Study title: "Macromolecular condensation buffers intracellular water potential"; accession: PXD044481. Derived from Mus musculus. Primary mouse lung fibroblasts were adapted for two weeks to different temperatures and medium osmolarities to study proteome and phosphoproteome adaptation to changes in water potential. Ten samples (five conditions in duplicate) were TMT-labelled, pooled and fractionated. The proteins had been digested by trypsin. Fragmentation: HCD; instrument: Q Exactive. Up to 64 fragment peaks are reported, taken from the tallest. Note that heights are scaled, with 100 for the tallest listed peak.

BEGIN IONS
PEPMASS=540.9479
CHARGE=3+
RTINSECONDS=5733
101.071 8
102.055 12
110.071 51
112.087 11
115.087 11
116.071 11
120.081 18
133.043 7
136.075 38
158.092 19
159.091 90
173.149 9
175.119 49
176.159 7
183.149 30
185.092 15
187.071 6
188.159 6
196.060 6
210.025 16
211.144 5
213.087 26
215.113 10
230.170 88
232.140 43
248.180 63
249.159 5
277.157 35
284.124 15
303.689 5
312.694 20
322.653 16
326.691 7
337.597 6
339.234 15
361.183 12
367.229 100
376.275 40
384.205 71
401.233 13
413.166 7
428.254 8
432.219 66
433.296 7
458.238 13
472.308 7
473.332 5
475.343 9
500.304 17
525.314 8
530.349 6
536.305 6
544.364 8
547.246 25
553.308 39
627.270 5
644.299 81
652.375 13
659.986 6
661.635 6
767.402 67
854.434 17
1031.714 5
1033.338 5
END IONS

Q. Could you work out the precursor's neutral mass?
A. In daltons, 1619.822, from (m/z − 1.00728) × 3.

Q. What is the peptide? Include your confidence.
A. (tmt)-HWVDPLPDAEGR
Confidence in the match: 99%

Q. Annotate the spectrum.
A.
175.119,y1+
232.140,y2+
361.183,y3+
432.219,y4+
547.246,y5+
644.299,y6+
322.653,y6++
854.434,y8+
367.229,b1+
553.308,b2+
277.157,b2++
652.375,b3+
326.691,b3++
767.402,b4+
384.205,b4++
158.092,y1-NH3+
215.113,y2-NH3+
627.270,y6-NH3+
339.234,a1+
525.314,a2+
183.149,int. PL-CO
185.092,int. DP-CO
187.071,int. DA
211.144,int. PL
213.087,int. DP
284.124,int. PDA
413.166,int. PDAE
102.055,immonium E
110.071,immonium H
112.087,immonium R-NH3
159.091,immonium W
230.170,tag ion

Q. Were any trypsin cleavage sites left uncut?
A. None were missed.

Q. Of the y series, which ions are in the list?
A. y1, y2, y3, y4, y5, y6 and y8.

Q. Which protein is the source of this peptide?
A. ATP-dependent RNA helicase DHX8 (Dhx8, A2A4P0), residues 532 to 543.

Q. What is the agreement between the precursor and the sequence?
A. m/z (calc) = 540.9492; error = -2.5 ppm.